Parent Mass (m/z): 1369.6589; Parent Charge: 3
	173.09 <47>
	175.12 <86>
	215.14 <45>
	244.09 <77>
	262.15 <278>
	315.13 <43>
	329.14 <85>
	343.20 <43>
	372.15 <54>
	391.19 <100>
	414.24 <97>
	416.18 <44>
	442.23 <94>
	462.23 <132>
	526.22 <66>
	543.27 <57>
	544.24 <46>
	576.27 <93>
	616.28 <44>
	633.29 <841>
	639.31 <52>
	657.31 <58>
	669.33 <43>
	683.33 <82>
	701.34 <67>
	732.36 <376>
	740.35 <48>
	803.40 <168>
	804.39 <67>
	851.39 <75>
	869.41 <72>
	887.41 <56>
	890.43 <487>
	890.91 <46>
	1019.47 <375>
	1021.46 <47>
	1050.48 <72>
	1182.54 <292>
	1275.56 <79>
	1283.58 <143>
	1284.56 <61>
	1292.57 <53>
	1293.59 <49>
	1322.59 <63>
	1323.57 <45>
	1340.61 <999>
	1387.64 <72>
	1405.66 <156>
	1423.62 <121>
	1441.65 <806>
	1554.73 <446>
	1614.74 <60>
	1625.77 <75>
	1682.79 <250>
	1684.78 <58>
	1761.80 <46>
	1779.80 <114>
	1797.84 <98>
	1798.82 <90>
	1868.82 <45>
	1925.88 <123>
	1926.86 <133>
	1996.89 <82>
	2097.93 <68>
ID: unassigned

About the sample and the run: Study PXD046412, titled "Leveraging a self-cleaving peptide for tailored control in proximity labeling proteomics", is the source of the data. The sample comes from Homo sapiens. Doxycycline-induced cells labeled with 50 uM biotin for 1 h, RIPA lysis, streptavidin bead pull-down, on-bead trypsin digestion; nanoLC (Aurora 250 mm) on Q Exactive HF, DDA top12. Sample conditions: material: cells; extract: streptavidin pull-down of biotinylated proteins. The protease here was trypsin. The measurements were made on Q Exactive HF. Low-resolution MS/MS; allow 0.5 m/z on fragment masses.